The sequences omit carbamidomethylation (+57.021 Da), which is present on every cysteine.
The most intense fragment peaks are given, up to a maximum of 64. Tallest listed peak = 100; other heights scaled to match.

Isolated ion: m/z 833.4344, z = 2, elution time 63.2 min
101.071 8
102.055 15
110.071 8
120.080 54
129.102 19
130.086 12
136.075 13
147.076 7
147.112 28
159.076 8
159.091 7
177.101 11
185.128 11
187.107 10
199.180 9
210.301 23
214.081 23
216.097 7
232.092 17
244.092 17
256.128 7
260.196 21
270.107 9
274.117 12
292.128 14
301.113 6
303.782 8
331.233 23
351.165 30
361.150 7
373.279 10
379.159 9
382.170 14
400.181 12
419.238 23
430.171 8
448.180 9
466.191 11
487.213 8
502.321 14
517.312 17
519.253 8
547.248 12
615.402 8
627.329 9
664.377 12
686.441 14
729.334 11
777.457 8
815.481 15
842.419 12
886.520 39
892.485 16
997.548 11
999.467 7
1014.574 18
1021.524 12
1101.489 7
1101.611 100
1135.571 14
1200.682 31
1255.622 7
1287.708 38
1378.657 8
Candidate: SSGFSVSQAEALELIK (99%)
PTMs: none; Mass error: -4.7 ppm; Matched intensity: 65%; Bond coverage: 13 of 15; Protein match: Profilin (LOC116300304, A0A6P8IC35); Position in protein: 33-48; Neutral mass: 1664.854 Da; Specificity: one end was not made by the enzyme
Annotated peaks:
101.071 8 immonium Q
102.055 15 immonium E
110.071 8 n/a
120.080 54 immonium F
129.102 19 y1-H2O
130.086 12 y1-NH3
136.075 13 n/a
147.076 7 a2
147.112 28 y1
159.076 8 n/a
159.091 7 n/a
177.101 11 n/a
185.128 11 AL internal
187.107 10 SV internal
199.180 9 n/a
210.301 23 n/a
214.081 23 b3-H2O
216.097 7 SQ internal
232.092 17 b3
244.092 17 n/a
256.128 7 n/a
260.196 21 y2
270.107 9 n/a
274.117 12 SGF-H2O internal
292.128 14 SGF internal
301.113 6 n/a
303.782 8 n/a
331.233 23 n/a
351.165 30 a4
361.150 7 b4-H2O
373.279 10 y3
379.159 9 b4
382.170 14 n/a
400.181 12 QAEA internal
419.238 23 n/a
430.171 8 n/a
448.180 9 b5-H2O
466.191 11 b5
487.213 8 n/a
502.321 14 y4
517.312 17 n/a
519.253 8 n/a
547.248 12 b6-H2O
615.402 8 y5
627.329 9 n/a
664.377 12 n/a
686.441 14 y6
729.334 11 n/a
777.457 8 n/a
815.481 15 y7
842.419 12 n/a
886.520 39 y8
892.485 16 n/a
997.548 11 y9-NH3
999.467 7 n/a
1014.574 18 y9
1021.524 12 n/a
1101.489 7 n/a
1101.611 100 y10
1135.571 14 n/a
1200.682 31 y11
1255.622 7 n/a
1287.708 38 y12
1378.657 8 n/a

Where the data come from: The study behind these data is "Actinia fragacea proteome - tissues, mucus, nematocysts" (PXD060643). Biological source: Actinia fragacea. The sample: extract: SDT buffer protein extract, trypsin digest. The proteins were cleaved with trypsin. Mass spectrometer Q Exactive HF, fragmentation HCD.